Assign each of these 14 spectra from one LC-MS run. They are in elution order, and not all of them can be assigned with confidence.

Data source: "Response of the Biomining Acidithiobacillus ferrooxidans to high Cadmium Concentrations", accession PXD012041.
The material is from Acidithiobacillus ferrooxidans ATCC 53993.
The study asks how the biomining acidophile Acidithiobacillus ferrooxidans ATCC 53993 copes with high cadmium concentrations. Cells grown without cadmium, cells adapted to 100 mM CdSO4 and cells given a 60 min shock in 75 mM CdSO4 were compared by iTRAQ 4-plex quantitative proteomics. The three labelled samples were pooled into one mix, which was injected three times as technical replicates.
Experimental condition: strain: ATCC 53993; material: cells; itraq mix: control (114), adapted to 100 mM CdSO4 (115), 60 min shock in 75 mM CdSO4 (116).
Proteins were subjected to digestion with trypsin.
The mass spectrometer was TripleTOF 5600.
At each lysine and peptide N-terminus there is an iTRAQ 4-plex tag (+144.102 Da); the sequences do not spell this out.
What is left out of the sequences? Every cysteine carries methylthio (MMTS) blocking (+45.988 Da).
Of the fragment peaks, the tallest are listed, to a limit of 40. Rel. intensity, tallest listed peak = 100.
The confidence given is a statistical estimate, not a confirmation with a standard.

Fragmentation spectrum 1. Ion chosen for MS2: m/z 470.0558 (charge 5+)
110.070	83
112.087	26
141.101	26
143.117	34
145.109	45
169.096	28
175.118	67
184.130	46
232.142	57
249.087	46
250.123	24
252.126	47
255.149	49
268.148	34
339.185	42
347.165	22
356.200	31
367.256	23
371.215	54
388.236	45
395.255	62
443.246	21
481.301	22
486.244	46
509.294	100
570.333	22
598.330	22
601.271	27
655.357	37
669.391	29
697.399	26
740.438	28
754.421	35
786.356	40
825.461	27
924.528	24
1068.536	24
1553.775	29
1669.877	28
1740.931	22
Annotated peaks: {"175.118": "y1 +R", "388.236": "y3 +GR", "1669.877": "y15", "1740.931": "y16 +A", "395.255": "b2 +IH", "509.294": "b3 +N", "255.149": "b3(2+)", "371.215": "y3-NH3", "486.244": "y4-NH3", "601.271": "y5-NH3", "786.356": "y7-NH3", "1553.775": "y14-NH3", "367.256": "a2", "481.301": "a3", "141.101": "int. PA-CO", "169.096": "int. PA", "110.070": "immonium H", "112.087": "immonium R-NH3", "145.109": "tag ion"}
Likeliest peptide: IHNPAVAQRLEGLGQDDGRR (0.90)
Formula: C95[13C]3H164N35[15N]O31 | Mass error: -0.3 ppm | Intensity explained: 55% | Source protein: 5-methyltetrahydropteroyltriglutamate--homocysteine methyltransferase (metE, B5ELU7) | Protein positions: 416-435 | Protein's organism: Acidithiobacillus ferrooxidans

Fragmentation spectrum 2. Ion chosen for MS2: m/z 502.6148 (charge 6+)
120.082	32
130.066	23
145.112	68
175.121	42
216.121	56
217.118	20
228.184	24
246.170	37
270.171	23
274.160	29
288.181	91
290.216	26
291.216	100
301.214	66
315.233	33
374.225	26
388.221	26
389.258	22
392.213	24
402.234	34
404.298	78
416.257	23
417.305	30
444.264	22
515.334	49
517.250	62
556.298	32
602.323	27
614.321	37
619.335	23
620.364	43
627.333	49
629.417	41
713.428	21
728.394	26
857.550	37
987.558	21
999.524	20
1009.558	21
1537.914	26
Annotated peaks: {"291.216": "y1 +K", "404.298": "y2 +I", "417.305": "b1 +K", "315.233": "b3(2+) +IV", "515.334": "y3-H2O"}
Likeliest peptide: KIVIDKENTTM[+15.9949]IDGAGQQSEIK (0.60)

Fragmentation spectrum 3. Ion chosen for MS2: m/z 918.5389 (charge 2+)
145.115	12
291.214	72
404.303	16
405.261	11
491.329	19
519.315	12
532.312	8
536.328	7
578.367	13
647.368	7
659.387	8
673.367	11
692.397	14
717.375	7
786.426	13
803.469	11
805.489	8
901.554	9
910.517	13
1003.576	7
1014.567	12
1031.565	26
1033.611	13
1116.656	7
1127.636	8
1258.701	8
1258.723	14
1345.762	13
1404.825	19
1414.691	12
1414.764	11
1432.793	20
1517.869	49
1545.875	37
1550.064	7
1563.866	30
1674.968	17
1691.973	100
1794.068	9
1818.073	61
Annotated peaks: {"291.214": "y1 +K", "404.303": "y2 +I", "491.329": "y3 +S", "578.367": "y4 +S", "692.397": "y5 +N", "805.489": "y6 +I", "1033.611": "y8 +VE", "659.387": "y10(2+) +QR", "405.261": "b2 +FL", "519.315": "b3 +N", "647.368": "b4 +Q", "803.469": "b5 +R", "1031.565": "b7 +VE", "1258.701": "b9 +IN", "673.367": "b10(2+) +S", "1432.793": "b11 +S", "1545.875": "b12 +I", "786.426": "b5-NH3", "1014.567": "b7-NH3", "1127.636": "b8-NH3", "1414.764": "b11-H2O", "1517.869": "a12"}
Likeliest peptide: FLNQRVEINSSIK (0.99)
Formula: C76[13C]6H138N22[15N]2O23 | Mass error: +6.7 ppm | Intensity explained: 53%

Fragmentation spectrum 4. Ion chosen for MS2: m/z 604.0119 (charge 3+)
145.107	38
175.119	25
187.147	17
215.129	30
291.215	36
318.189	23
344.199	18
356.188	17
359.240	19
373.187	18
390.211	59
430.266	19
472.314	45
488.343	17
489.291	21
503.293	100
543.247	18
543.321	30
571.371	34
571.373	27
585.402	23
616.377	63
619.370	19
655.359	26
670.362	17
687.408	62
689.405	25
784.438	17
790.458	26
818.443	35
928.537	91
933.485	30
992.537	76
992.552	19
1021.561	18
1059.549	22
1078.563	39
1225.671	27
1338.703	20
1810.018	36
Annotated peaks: {"175.119": "y1 +R", "390.211": "y4 +TGG", "503.293": "y5 +L", "616.377": "y6 +I", "687.408": "y7 +A", "818.443": "y8 +M", "933.485": "y9 +D", "488.343": "b2 +KA", "318.189": "b3(2+) +M[+15.9949]", "992.537": "b6 +LED", "373.187": "y4-NH3", "928.537": "b6-CH4SO", "145.107": "tag ion"}
Likeliest peptide: KAM[+15.9949]LEDMAILTGGR (0.90)
Formula: C71[13C]6H136N20[15N]2O23S2 | Mass error: +22.4 ppm | Intensity explained: 49% | Source protein: Chaperonin GroEL (groEL, B5EN19) | Protein positions: 286-299 | Protein's organism: Acidithiobacillus ferrooxidans

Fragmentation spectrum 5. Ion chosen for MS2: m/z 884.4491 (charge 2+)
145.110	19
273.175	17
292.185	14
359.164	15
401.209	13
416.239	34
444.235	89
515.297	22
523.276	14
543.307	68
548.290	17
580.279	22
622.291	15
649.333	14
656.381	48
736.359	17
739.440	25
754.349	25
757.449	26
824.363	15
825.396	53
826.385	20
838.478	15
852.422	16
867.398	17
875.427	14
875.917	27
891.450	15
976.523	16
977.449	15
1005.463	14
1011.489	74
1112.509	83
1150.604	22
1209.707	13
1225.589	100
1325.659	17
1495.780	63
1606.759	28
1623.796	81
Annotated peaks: {"580.279": "y6", "754.349": "y8 +SS", "825.396": "y9 +A", "1112.509": "y11 +TW", "1225.589": "y12 +L", "444.235": "b3 +QGN", "543.307": "b4 +V", "656.381": "b5 +L", "416.239": "a3", "875.427": "parent-H2O(2+)", "145.110": "tag ion"}
Likeliest peptide: QGNVLTWASSGGSGFR (0.90)
Formula: C74[13C]3H118N23[15N]O24 | Mass error: +0.8 ppm | Intensity explained: 45% | Source protein: Small ribosomal subunit protein uS11 (rpsK, A0A2W1K8A7) | Protein positions: 40-55 | Protein's organism: Acidithiobacillus ferrooxidans

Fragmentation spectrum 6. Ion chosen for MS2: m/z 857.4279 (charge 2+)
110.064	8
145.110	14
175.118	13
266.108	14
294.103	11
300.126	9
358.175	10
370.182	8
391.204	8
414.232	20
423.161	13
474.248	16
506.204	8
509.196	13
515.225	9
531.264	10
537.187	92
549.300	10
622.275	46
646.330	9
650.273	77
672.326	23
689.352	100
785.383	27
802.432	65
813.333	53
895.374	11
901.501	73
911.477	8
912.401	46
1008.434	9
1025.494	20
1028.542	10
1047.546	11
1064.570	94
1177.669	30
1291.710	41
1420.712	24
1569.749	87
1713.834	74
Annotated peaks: {"175.118": "y1 +R", "689.352": "y6", "802.432": "y7 +L", "901.501": "y8 +V", "1064.570": "y9 +Y", "1177.669": "y10 +L", "1291.710": "y11 +N", "1420.712": "y12 +E", "294.103": "b1 +C", "537.187": "b3 +EN", "650.273": "b4 +L", "813.333": "b5 +Y", "912.401": "b6 +V", "1025.494": "b7 +L", "672.326": "y6-NH3", "1047.546": "y9-NH3", "895.374": "b6-NH3", "266.108": "a1", "509.196": "a3", "622.275": "a4", "1713.834": "parent", "145.110": "tag ion"}
Likeliest peptide: CENLYVLPTSQTR (0.99)
Formula: C70[13C]3H120N19[15N]O23S2 | Mass error: +3.8 ppm | Intensity explained: 77%

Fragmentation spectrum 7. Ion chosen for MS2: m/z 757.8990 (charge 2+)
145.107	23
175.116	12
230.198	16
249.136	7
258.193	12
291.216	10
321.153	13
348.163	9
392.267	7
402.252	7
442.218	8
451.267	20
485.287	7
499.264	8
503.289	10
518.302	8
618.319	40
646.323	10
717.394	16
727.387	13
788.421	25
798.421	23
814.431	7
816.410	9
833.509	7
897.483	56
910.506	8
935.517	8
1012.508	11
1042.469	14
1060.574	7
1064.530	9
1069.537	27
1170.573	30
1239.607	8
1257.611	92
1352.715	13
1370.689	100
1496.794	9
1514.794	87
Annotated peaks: {"175.116": "y1 +R", "451.267": "y3 +LY", "727.387": "y5 +FE", "798.421": "y6 +A", "897.483": "y7 +V", "1012.508": "y8 +D", "1069.537": "y9 +G", "1170.573": "y10 +T", "1257.611": "y11 +S", "258.193": "b1 +L", "503.289": "b4 +STG", "618.319": "b5 +D", "717.394": "b6 +V", "788.421": "b7 +A", "1064.530": "b9 +FE", "321.153": "y2-NH3", "1239.607": "y11-H2O", "485.287": "b4-H2O", "230.198": "a1", "1514.794": "parent"}
Likeliest peptide: LSTGDVAFELYR (0.99)
Formula: C66[13C]3H107N16[15N]O21 | Mass error: -4.2 ppm | Intensity explained: 65% | Source protein: Glycine cleavage system protein H (DN052_09100, A0A2W1K240) | Protein positions: 122-133 | Protein's organism: Acidithiobacillus ferrooxidans

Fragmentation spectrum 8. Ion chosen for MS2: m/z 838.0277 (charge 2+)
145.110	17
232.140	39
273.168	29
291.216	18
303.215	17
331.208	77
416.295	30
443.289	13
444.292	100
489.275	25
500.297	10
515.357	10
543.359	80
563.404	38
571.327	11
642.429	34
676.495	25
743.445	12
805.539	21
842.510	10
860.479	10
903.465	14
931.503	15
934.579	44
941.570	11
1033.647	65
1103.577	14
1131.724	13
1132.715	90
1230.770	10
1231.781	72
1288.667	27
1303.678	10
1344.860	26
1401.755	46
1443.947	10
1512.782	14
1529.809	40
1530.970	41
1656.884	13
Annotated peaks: {"291.216": "y1 +K", "563.404": "y2 +K", "676.495": "y3 +L", "805.539": "y4 +E", "934.579": "y5 +E", "1033.647": "y6 +V", "1132.715": "y7 +V", "1231.781": "y8 +V", "1344.860": "y9 +I", "1443.947": "y10 +V", "232.140": "b1 +S", "331.208": "b2 +V", "444.292": "b3 +I", "543.359": "b4 +V", "642.429": "b5 +V", "303.215": "a2", "416.295": "a3", "145.110": "tag ion"}
Likeliest peptide: SVIVVVEELKK (0.99)
Formula: C69[13C]9H139N16[15N]3O20 | Mass error: -14.8 ppm | Intensity explained: 67% | Source protein: Chaperonin GroEL (groEL, B5EN19) | Protein positions: 123-133 | Protein's organism: Acidithiobacillus ferrooxidans

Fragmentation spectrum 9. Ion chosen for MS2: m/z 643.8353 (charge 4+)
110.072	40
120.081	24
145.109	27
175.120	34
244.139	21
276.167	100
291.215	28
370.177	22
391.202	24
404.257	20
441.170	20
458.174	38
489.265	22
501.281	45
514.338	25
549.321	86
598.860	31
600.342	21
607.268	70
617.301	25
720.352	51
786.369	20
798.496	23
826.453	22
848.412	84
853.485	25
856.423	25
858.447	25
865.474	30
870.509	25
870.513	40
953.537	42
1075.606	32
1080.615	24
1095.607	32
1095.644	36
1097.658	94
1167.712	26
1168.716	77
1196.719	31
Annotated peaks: {"175.120": "y1 +R", "276.167": "y2 +T", "607.268": "y5 +TDD", "720.352": "y6 +I", "848.412": "y8 +GA", "870.513": "b6", "1097.658": "b8 +LN", "549.321": "b8(2+)", "1196.719": "b9 +V", "598.860": "b9(2+)", "786.369": "y15-H2O(2+)", "853.485": "b6-NH3", "1080.615": "b8-NH3", "1168.716": "a9", "458.174": "int. PMND", "145.109": "tag ion"}
Likeliest peptide: VLIREDLNVPMNDAGAITDDTR (0.90)
Formula: C105[13C]3H182N31[15N]O38S | Mass error: +1.4 ppm | Intensity explained: 56% | Source protein: Phosphoglycerate kinase (pgk, B5ERJ0) | Protein positions: 16-37 | Protein's organism: Acidithiobacillus ferrooxidans

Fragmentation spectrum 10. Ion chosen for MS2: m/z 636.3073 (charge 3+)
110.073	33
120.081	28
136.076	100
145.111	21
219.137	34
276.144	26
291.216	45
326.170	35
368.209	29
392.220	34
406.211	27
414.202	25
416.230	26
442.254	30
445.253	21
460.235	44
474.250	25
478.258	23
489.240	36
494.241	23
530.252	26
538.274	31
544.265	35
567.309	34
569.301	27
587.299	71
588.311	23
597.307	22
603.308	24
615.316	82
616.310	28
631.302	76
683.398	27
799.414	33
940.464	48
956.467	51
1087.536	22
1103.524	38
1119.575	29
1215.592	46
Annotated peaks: {"219.137": "y2 +SL", "276.144": "b1 +M", "615.316": "b4 +TTH", "406.211": "b6(2+) +PV", "940.464": "b7 +E", "1087.536": "b8 +F", "544.265": "b8(2+)", "1215.592": "b9 +Q", "460.235": "b3-H2O", "326.170": "int. PVE", "110.073": "immonium H", "120.081": "immonium F", "136.076": "immonium Y", "145.111": "tag ion"}
Likeliest peptide: MTTHPVEFQM[+15.9949]YYSL (0.95)
Formula: C84[13C]3H127N18[15N]O25S2 | Mass error: +12.5 ppm | Intensity explained: 40% | Source protein: Glutamine synthetase (glnA, B7J4K9) | Protein positions: 458-471 | Protein's organism: Acidithiobacillus ferrooxidans

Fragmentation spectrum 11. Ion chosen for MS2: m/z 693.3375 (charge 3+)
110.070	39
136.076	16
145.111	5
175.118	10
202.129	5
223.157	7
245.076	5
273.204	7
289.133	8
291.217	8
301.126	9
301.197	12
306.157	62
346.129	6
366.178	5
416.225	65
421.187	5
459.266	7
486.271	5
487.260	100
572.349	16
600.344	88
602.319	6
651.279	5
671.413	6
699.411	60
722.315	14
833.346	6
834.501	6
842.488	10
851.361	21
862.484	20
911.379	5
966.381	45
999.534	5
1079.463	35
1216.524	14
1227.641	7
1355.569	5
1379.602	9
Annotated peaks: {"175.118": "y1 +R", "306.157": "y2 +M", "421.187": "y3 +D", "651.279": "y5 +TE", "722.315": "y6 +A", "851.361": "y7 +E", "966.381": "y8 +D", "1079.463": "y9 +I", "1216.524": "y10 +H", "1379.602": "y11 +Y", "202.129": "b1 +G", "301.197": "b2 +V", "416.225": "b3 +D", "487.260": "b4 +A", "600.344": "b5 +L", "699.411": "b6 +V", "862.484": "b7 +Y", "999.534": "b8 +H", "1227.641": "b10 +ID", "289.133": "y2-NH3", "833.346": "y7-H2O", "273.204": "a2", "459.266": "a4", "572.349": "a5", "671.413": "a6", "245.076": "int. DE", "301.126": "int. YH", "366.178": "int. HID", "110.070": "immonium H", "136.076": "immonium Y"}
Likeliest peptide: GVDALVYHIDEATEDMR (0.99)
Formula: C86[13C]3H140N23[15N]O31S | Mass error: -0.1 ppm | Intensity explained: 92% | Source protein: Ribulose bisphosphate carboxylase (DN052_15030, A0A2W1KBX3) | Protein positions: 66-82 | Protein's organism: Acidithiobacillus ferrooxidans

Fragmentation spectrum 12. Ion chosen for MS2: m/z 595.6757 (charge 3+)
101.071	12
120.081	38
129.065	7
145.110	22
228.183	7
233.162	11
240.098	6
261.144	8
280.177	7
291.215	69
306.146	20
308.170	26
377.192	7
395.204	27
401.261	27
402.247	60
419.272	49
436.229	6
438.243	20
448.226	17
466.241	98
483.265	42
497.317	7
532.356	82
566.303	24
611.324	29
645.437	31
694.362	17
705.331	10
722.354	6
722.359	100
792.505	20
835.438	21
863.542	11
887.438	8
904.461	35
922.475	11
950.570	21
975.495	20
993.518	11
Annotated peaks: {"291.215": "y1 +K", "419.272": "y2 +Q", "532.356": "y3 +L", "645.437": "y4 +I", "792.505": "y5 +F", "863.542": "y6 +A", "950.570": "y7 +S", "308.170": "b1 +Y", "395.204": "b2 +S", "466.241": "b3 +A", "722.359": "b5 +QQ", "835.438": "b6 +I", "922.475": "b7 +S", "993.518": "b8 +A", "401.261": "y2-H2O", "402.247": "y2-NH3", "377.192": "b2-H2O", "448.226": "b3-H2O", "705.331": "b5-NH3", "904.461": "b7-H2O", "975.495": "b8-H2O", "280.177": "a1", "438.243": "a3", "694.362": "a5", "306.146": "int. SAF", "101.071": "immonium Q", "120.081": "immonium F", "145.110": "tag ion"}
Likeliest peptide: YSAQQISAFILQK (0.99)
Formula: C77[13C]6H133N19[15N]2O22 | Mass error: -1.3 ppm | Intensity explained: 85% | Source protein: Chaperone protein DnaK (dnaK, B5ENA3) | Protein positions: 110-122 | Protein's organism: Acidithiobacillus ferrooxidans

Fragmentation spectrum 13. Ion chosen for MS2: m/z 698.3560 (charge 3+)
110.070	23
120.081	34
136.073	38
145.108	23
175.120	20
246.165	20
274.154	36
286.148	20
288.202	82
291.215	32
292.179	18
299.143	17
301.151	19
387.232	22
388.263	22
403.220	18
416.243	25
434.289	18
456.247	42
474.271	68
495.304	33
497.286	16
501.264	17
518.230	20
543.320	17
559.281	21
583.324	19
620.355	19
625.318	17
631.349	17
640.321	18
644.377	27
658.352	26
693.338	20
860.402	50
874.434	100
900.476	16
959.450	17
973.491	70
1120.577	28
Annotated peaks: {"175.120": "y1 +R", "288.202": "y2 +I", "860.402": "y6", "274.154": "b1 +E", "387.232": "b2 +I", "474.271": "b3 +S", "658.352": "b5 +PS", "874.434": "b7 +TD", "973.491": "b8 +V", "1120.577": "b9 +F", "120.081": "immonium F", "136.073": "immonium Y"}
Likeliest peptide: EISPSTDVFIYYMDIR (0.99)
Formula: C93[13C]3H145N20[15N]O29S | Mass error: +7.3 ppm | Intensity explained: 49%

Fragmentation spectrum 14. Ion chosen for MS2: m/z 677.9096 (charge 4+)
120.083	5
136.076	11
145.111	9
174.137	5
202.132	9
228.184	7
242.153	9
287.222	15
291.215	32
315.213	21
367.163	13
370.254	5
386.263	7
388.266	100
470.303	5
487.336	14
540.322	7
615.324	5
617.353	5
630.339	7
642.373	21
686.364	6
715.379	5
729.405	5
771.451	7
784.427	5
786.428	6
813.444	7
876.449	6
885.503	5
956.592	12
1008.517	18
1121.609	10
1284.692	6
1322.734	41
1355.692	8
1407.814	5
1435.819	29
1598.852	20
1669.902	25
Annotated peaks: {"291.215": "y1 +K", "388.266": "y2 +P", "487.336": "y3 +V", "202.132": "b1 +G", "315.213": "b2 +L", "540.322": "b5 +PGA", "956.592": "b8 +GSK", "1322.734": "b12", "1435.819": "b13 +L", "1598.852": "b14 +Y", "1669.902": "b15 +A", "470.303": "y3-NH3", "771.451": "y13-NH3(2+)", "174.137": "a1", "287.222": "a2", "1407.814": "a13", "367.163": "int. PPGD", "642.373": "int. PGAGSK", "136.076": "immonium Y", "145.111": "tag ion"}
Likeliest peptide: GLPGAGSKPPGDLYAVIQIVVPK (0.99)
Formula: C118[13C]9H210N29[15N]3O32 | Mass error: +3.4 ppm | Intensity explained: 75% | Source protein: J domain-containing protein (DN052_11735, A0A2W1KFB7) | Protein positions: 265-287 | Protein's organism: Acidithiobacillus ferrooxidans